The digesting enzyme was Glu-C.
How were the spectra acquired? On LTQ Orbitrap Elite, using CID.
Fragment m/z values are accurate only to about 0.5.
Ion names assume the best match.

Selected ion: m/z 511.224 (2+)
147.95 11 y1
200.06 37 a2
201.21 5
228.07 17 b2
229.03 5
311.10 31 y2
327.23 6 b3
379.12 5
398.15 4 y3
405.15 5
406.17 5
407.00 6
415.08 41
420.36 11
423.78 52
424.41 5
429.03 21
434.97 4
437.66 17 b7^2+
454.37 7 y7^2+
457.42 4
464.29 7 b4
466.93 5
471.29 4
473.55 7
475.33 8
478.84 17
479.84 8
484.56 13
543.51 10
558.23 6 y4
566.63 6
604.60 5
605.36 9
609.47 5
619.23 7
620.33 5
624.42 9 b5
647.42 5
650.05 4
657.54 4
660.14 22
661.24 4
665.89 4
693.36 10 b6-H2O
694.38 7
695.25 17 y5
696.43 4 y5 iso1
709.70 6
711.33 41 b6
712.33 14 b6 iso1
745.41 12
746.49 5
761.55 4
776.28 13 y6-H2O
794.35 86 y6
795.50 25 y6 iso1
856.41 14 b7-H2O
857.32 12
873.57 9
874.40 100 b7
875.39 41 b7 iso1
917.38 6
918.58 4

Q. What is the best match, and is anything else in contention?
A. NIVHC(cam)SYE [99%]

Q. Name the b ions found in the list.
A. b2, b3, b4, b5, b6 and b7.